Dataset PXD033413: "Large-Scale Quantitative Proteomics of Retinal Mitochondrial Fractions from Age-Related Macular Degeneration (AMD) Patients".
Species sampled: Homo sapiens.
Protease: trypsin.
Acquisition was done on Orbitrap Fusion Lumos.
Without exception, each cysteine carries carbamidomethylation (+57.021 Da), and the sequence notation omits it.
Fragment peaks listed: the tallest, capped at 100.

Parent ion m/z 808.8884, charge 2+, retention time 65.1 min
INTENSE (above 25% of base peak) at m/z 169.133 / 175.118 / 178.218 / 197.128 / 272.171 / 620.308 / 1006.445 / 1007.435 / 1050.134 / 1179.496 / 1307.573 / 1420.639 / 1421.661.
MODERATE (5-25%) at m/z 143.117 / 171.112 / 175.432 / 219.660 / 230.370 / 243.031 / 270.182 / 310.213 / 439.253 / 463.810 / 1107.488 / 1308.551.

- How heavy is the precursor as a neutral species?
  In daltons, 1615.762, from (m/z − 1.00728) × 2.

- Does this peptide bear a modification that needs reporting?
  No modification to report.

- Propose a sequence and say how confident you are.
  PVLEATPCEASWTR
Certainty: very strong

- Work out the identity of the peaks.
  175.118: y1, 620.308: y5, 1006.445: y8, 1107.488: y9, 1307.573: y11, 1420.639: y12, 197.128: b2, 310.213: b3, 439.253: b4, 169.133: a2

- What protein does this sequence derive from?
  WD repeat-containing protein 81 (WDR81, Q562E7), residues 636 to 649.

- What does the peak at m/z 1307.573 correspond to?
  m/z 1307.573 represents y11, namely the last 11 residues (EATPCEASWTR), charge 1+.

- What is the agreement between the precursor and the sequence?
  The calculated value is m/z 808.8905, and the resulting error is -2.6 ppm.